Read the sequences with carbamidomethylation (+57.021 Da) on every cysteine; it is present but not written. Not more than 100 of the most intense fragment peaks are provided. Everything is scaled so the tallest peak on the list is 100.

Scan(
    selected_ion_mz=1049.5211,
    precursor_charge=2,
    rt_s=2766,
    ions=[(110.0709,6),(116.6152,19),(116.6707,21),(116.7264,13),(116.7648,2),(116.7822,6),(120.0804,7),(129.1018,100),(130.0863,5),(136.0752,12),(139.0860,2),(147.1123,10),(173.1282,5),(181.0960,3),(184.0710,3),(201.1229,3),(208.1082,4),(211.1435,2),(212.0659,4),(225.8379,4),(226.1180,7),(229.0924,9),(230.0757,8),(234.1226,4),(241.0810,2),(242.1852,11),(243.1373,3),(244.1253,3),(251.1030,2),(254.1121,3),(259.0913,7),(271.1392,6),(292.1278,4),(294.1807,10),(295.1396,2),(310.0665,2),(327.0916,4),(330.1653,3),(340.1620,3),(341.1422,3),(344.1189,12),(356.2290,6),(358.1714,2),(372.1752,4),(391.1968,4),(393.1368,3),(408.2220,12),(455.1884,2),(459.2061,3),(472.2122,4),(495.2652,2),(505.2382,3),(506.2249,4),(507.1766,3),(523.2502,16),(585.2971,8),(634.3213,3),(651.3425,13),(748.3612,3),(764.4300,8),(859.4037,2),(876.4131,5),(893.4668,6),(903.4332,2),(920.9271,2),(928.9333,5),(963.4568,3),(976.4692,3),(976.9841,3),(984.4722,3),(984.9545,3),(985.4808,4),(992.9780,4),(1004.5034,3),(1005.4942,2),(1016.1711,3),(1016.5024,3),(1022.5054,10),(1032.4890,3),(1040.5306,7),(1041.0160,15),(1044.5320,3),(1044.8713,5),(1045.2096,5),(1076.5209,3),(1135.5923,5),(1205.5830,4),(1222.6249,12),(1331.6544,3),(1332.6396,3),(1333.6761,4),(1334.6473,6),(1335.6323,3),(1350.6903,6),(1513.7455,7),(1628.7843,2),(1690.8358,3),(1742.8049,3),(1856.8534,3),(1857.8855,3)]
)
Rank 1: IKNNDYQSIEELKDNFK
Reliability: secure, 99%
Modified residues: none | Molecular formula: C92H144N24O32 | Theoretical neutral mass: 2097.0378 Da | Mass error: -4.9 ppm | Matched intensity: 69% | Cleavages seen: 16 of 16 | Source protein: Bromodomain-containing protein 7 (BRD7, Q9NPI1) | Taxon: Homo sapiens | Order not shown by the fragments: none
Explained peaks: 147.1123 is y(1), 294.1807 is y(2), 408.2220 is y(3), 523.2502 is y(4), 651.3425 is y(5), 764.4300 is y(6), 893.4668 is y(7), 1022.5054 is y(8), 1135.5923 is y(9), 1222.6249 is y(10), 1350.6903 is y(11), 1513.7455 is y(12), 1628.7843 is y(13), 1742.8049 is y(14), 1856.8534 is y(15), 928.9333 is y(15)++, 992.9780 is y(16)++, 242.1852 is b(2), 356.2290 is b(3), 585.2971 is b(5), 748.3612 is b(6), 876.4131 is b(7), 963.4568 is b(8), 1076.5209 is b(9), 1205.5830 is b(10), 1690.8358 is b(14), 976.4692 is b(16)++, 129.1018 is y(1)-H2O, 130.0863 is y(1)-NH3, 391.1968 is y(3)-NH3, 505.2382 is y(4)-H2O, 506.2249 is y(4)-NH3, 634.3213 is y(5)-NH3, 1004.5034 is y(8)-H2O, 1005.4942 is y(8)-NH3, 1333.6761 is y(11)-NH3, 984.4722 is y(16)-NH3++, 859.4037 is b(7)-NH3, 1040.5306 is p-H2O++, 1041.0160 is p-NH3++, 173.1282 is int SI-CO, 201.1229 is int SI, 229.0924 is int NN, 230.0757 is int ND, 241.0810 is int EE-H2O, 259.0913 is int EE, 292.1278 is int YQ, 330.1653 is int SIE, 344.1189 is int NND, 358.1714 is int KDN, 372.1752 is int IEE, 393.1368 is int NDY, 459.2061 is int SIEE, 472.2122 is int KNND, 120.0804 is imm F, 136.0752 is imm Y

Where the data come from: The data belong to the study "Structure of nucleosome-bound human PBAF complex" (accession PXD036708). This sample is of Homo sapiens origin. Sample details: strain: Expi293F; material: purified recombinant PBAF complex bound to acetylated nucleosome; treatment: DSS cross-linking with ADP-BeF3. Digestion protease: trypsin. The peptide ions were fragmented by HCD; the mass spectrometer was Q Exactive.